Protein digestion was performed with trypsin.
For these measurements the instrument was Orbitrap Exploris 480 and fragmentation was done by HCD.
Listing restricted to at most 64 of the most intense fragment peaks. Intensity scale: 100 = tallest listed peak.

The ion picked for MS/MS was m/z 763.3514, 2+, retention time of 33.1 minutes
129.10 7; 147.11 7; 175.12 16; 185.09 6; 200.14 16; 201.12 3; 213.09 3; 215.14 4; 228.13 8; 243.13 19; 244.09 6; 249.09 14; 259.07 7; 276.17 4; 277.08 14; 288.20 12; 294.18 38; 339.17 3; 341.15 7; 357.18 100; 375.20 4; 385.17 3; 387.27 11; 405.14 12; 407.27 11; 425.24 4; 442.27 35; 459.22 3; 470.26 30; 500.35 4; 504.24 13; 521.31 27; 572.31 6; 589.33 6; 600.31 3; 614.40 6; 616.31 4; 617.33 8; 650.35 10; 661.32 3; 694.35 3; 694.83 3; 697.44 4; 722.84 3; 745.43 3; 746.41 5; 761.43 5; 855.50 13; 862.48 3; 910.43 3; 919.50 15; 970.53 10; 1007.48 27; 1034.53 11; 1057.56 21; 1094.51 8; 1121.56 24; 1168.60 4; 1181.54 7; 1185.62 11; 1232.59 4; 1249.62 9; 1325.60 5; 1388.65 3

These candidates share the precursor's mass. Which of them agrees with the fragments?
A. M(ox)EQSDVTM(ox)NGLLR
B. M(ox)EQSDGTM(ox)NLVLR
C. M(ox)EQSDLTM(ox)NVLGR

Best fit: B

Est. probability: 99%
What each peak is:
  1121.56 y10
  1057.56 y10-CH4SO
  175.12 y1
  919.50 y8
  249.09 a2
  277.08 b2
  855.50 y8-CH4SO
  288.20 y2
  405.14 b3
  1185.62 y11-CH4SO
  1034.53 y9
  387.27 y3
  970.53 y9-CH4SO
  1249.62 y11
  341.15 b3-CH4SO
  259.07 b2-H2O
  614.40 y5
  761.43 y6
  1232.59 y11-NH3
  616.31 y11-H2O++
  697.44 y6-CH4SO
  500.35 y4
  862.48 y7
  213.09 b2-CH4SO